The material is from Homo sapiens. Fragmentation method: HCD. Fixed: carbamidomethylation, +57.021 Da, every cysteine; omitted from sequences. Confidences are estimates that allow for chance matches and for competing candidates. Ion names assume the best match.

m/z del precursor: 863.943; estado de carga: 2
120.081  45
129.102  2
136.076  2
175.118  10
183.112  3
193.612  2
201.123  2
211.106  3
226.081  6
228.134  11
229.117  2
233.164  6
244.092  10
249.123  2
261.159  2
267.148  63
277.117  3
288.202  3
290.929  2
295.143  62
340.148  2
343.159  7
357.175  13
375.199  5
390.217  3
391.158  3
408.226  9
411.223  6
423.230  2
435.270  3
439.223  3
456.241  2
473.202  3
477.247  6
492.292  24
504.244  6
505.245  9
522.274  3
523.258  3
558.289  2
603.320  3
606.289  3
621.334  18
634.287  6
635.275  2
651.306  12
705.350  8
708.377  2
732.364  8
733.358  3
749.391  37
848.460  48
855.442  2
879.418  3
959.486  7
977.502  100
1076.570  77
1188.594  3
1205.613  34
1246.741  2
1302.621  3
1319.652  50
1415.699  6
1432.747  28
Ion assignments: [(175.118, "y1 +R"), (288.202, "y2 +L"), (435.270, "y3 +F"), (492.292, "y4 +G"), (621.334, "y5 +E"), (749.391, "y6 +Q"), (848.460, "y7 +V"), (977.502, "y8 +E"), (1076.570, "y9 +V"), (1205.613, "y10 +E"), (1319.652, "y11 +N"), (1432.747, "y12 +L"), (295.143, "b2 +FF"), (408.226, "b3 +L"), (522.274, "b4 +N"), (651.306, "b5 +E"), (879.418, "b7 +VE"), (959.486, "y8-H2O"), (1188.594, "y10-NH3"), (1302.621, "y11-NH3"), (390.217, "b3-H2O"), (505.245, "b4-NH3"), (634.287, "b5-NH3"), (732.364, "b6-H2O"), (733.358, "b6-NH3"), (267.148, "a2"), (201.123, "int EV-CO"), (211.106, "int EV-H2O"), (226.081, "int NE-H2O"), (228.134, "int LN"), (229.117, "int EV"), (233.164, "int FL-CO"), (244.092, "int NE"), (261.159, "int FL"), (343.159, "int NEV"), (357.175, "int LNE"), (375.199, "int FLN"), (456.241, "int LNEV"), (504.244, "int FLNE"), (120.081, "immonium F")]
Peptide matches:
#1 FFLNEVEVQEGFLR | 0.99
Modifications: none
Formula: C81H119N19O23
Theoretical neutral mass: 1725.8726 Da
Intensity explained: 91%
Backbone bonds with an ion: 12 of 13
Observed mass: 1725.871 Da
Order taken from the database: none